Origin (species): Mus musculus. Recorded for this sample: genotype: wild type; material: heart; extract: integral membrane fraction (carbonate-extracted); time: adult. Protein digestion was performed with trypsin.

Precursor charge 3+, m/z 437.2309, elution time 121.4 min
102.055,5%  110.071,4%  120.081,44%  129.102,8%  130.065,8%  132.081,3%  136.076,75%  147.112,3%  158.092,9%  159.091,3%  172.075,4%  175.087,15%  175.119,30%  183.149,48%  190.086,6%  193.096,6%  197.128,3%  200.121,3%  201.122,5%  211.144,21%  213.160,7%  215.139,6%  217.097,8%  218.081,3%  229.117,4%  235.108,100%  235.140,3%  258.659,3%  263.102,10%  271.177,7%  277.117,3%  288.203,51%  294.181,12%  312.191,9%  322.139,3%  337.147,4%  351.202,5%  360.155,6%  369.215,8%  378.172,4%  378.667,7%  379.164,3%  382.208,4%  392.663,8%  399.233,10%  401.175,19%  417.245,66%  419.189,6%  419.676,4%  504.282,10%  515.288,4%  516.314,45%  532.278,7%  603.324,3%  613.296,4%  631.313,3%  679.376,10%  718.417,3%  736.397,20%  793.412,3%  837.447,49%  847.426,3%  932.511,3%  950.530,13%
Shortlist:
1. DFPLTGYVELR	99%
PTMs: none; Molecular formula: C61H92N14O18; Calculated monoisotopic mass: 1308.6714 Da; Mass error: -0.4 ppm; Matched intensity: 80%; Bond coverage: 9 of 10; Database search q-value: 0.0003; Protein's organism: Mus musculus; Neutral mass: 1308.671 Da; Residues whose order the peaks leave open: D1-F2
Labelled peaks:
- a2, 235.108
- immonium Y, 136.076
- y3, 417.245
- y2, 288.203
- y7, 837.447
- PL-CO internal, 183.149
- y4, 516.314
- immonium F, 120.081
- y1, 175.119
- PL internal, 211.144
- y6, 736.397
- y8, 950.530
- PLT-H2O internal, 294.181
- b2, 263.102
- y3-H2O, 399.233
- y5, 679.376
- y1-NH3, 158.092
- PLT internal, 312.191
- PLTG internal, 369.215
- y2-NH3, 271.177
- PLTGY internal, 532.278
- b3, 360.155
- LT internal, 215.139
- VE-CO internal, 201.122
- immonium E, 102.055
- VE internal, 229.117
- y9-H2O++, 515.288
- b6-H2O, 613.296
- y3-H2O++, 200.121
- y4++, 258.659
- b6, 631.313
- LT-H2O internal, 197.128
- TGY internal, 322.139
- y8-H2O, 932.511